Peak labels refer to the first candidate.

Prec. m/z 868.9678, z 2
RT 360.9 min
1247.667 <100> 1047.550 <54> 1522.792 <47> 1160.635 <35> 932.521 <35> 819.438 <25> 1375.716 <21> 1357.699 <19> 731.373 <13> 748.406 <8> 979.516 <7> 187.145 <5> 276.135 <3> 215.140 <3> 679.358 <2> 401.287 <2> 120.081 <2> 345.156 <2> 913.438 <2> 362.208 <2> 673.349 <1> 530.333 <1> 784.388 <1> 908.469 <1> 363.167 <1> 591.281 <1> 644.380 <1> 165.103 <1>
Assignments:
401.287  y3 +LLR
530.333  y4 +E
748.406  y5 +W[+31.9898]
819.438  y6 +A
932.521  y7 +I
1047.550  y8 +D
1160.635  y9 +L
1247.667  y10 +S
1375.716  y11 +Q
1522.792  y12 +F
215.140  b2 +TI
362.208  b3 +F
731.373  y5-17
679.358  y11-18^2
187.145  a2
276.135  internal FQ
345.156  internal FQS-18
363.167  internal FQS
120.081  imm. F
Top hit: TIFQSLDIAW[+31.9898]ELLR (highly likely)
Formula: C80H125N19O24
Calculated monoisotopic mass: 1735.9145 Da
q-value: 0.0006
Source protein: Vacuolar proton pump subunit B (BN1205_070070, B9PQR4)
Protein positions: 454-467
Observed mass: 1735.921 Da
Order not fixed by the main ion series: T1-I2, L12-R14

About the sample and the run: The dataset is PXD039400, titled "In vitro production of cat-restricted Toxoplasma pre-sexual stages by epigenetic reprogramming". Species in the dataset: Homo sapiens and Toxoplasma gondii RH. Conditions of this sample: strain: RH AP2XII-1 mAID / AP2XI-2 mAID; material: infected human foreskin fibroblast cells; genotype: AP2XII-1 and AP2XI-2 conditional double knockdown (auxin-inducible degron); treatment: indole-3-acetic acid (AP2 depletion); time: 48 h; medium: DMEM with 10% fetal bovine serum. Peptides were produced with trypsin as the protease. MS used: Q Exactive HF.